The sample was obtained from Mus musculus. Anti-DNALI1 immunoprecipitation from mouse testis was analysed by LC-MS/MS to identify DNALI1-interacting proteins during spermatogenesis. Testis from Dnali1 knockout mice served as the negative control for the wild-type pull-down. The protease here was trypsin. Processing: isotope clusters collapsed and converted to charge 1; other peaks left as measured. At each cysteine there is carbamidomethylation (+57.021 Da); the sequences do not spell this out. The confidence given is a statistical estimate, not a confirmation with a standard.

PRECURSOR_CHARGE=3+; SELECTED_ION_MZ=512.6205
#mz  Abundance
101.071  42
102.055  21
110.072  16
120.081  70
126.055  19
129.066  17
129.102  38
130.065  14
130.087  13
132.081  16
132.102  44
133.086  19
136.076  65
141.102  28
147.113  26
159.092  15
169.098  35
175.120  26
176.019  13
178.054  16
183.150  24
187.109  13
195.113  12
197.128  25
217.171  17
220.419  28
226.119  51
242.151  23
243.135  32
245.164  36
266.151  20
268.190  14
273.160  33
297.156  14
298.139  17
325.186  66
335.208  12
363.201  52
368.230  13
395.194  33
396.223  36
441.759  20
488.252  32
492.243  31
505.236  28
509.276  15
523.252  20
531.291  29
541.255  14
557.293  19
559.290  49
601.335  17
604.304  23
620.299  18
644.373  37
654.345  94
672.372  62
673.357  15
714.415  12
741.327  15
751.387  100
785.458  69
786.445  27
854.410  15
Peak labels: {"132.102": "y1 +L", "557.293": "y5", "654.345": "y6 +P", "169.098": "b2 +AP", "297.156": "b3 +Q", "396.223": "b4 +V", "559.290": "b5 +Y", "672.372": "b6 +I", "785.458": "b7 +L", "242.151": "y2-H2O", "243.135": "y2-NH3", "141.102": "a2", "368.230": "a4", "531.291": "a5", "644.373": "a6", "266.151": "PPA internal", "298.139": "PAE internal", "325.186": "PQV internal", "363.201": "PPPA internal", "395.194": "PPAE internal", "488.252": "PQVY internal", "492.243": "PPPAE internal", "523.252": "PPAEQ internal", "601.335": "PQVYI internal", "714.415": "PQVYIL internal", "101.071": "imm(Q)", "102.055": "imm(E)", "136.076": "imm(Y)"}
Call: APQVYILPPPAEQL, 0.99
Elemental formula: C73H114N16O20
Precursor error: +0.1 ppm
Matched intensity: 54%
Backbone bonds with an ion: 9 of 13
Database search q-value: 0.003
Measured neutral mass: 1534.840 Da
Residues whose order the peaks leave open: A1-P2, P10-Q13